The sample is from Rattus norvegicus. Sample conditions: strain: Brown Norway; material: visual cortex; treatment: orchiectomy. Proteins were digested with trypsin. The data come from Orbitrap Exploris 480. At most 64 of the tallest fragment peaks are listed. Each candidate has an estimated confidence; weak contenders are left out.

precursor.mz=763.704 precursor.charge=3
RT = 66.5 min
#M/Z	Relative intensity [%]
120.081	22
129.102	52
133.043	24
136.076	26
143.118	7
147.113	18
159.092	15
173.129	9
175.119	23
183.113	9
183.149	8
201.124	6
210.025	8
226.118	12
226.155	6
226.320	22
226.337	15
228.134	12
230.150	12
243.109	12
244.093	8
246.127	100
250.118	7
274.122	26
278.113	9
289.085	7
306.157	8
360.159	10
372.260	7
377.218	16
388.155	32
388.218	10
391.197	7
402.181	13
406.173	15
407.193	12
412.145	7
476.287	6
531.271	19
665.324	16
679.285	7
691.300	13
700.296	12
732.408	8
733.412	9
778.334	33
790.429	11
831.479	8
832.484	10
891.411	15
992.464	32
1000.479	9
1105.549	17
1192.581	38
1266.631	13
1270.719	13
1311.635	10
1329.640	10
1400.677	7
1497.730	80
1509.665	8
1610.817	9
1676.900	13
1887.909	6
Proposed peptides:
1. C[Carbamidomethyl]LQNYIPAHSLTLSC[Carbamidomethyl]PVC[Carbamidomethyl]R: 99%
Monoisotopic mass: 2288.0864 Da
Source protein: Tripartite motif-containing protein 2 (Trim2, D3ZQG6)
Location: 46-64
Organism: Rattus norvegicus
Peak annotations: a1 133.043; immonium Y 136.076; internal SL-CO 173.129; y1 175.119; internal SL-H2O 183.113; internal SL 201.124; internal QN 243.109; a2 246.127; internal NY-CO 250.118; b2 274.122; internal NY 278.113; internal PAH 306.157; internal NYI 391.197; b3 402.181; internal QNY 406.173; y4 531.271; y11++ 665.324; b5 679.285; y5 691.300; y6 778.334; y7 891.411; y8 992.464; y9 1105.549; y10 1192.581; y11-H2O 1311.635; y11 1329.640; y12 1400.677; y13 1497.730; y14 1610.817; y16 1887.909